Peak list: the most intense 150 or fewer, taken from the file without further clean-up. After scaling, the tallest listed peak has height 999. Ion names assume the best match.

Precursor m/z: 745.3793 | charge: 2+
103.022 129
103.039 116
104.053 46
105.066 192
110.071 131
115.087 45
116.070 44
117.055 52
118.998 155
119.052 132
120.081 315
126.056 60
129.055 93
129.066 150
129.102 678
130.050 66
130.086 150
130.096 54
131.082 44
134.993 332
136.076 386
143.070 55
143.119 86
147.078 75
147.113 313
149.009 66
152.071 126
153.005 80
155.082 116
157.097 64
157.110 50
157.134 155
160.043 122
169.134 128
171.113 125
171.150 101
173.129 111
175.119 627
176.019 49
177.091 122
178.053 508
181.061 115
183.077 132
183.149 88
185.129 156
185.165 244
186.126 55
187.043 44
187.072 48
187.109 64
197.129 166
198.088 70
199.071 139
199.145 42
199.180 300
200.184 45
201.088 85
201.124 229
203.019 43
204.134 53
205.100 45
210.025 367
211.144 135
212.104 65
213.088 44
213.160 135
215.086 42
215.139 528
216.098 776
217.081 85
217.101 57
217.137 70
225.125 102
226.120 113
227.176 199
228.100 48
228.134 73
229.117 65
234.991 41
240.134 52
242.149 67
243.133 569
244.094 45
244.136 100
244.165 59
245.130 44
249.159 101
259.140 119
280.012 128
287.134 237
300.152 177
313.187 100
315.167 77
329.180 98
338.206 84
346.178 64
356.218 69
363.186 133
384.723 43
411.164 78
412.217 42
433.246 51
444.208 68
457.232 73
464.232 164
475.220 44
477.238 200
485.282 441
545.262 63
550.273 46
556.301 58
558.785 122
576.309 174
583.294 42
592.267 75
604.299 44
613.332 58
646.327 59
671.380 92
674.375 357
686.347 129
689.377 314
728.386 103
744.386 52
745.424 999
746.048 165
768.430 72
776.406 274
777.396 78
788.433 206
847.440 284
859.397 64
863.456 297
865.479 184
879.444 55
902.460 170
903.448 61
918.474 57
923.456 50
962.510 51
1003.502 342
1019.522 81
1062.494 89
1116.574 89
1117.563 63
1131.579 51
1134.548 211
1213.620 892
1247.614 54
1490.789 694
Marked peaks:
* 147.113 = y1+ +K
* 363.186 = y3+ +TD
* 464.232 = y4+ +T
* 674.375 = y6+ +PI
* 902.460 = y8+ +NN
* 1003.502 = y9+ +T
* 1134.548 = y10+ +M
* 1247.614 = y11+ +L
* 243.133 = b2+ +EL
* 356.218 = b3+ +L
* 129.102 = y1-H2O+
* 130.086 = y1-NH3+
* 329.180 = y6-NH3++
* 225.125 = b2-H2O+
* 338.206 = b3-H2O+
* 215.139 = a2+
* 104.053 = immonium M
* 244.136 = b2+ M+1
Potential peptides:
  ELLMTNNPITTDK: very strong
Formula: C63H108N16O23S; Mass error: -3.6 ppm; Explained intensity: 19%; Bonds covered: 8 of 12; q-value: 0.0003; Organism: Saccharomyces cerevisiae; Measured neutral mass: 1488.744 Da; Order taken from the database: E1-L2, P8-I9, T11-D12

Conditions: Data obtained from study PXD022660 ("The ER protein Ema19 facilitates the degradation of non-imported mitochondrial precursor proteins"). Organisms in this study: Chlamydomonas reinhardtii and Saccharomyces cerevisiae. The sample: material: cell lysate; medium: full medium with 2% glucose; extract: GFP-Trap co-immunoprecipitation, on-bead tryptic digest. The peptides result from digestion with trypsin. MS used: Q Exactive HF. Multiply charged fragments may be listed at their singly charged m/z, since the data were charge-deconvoluted.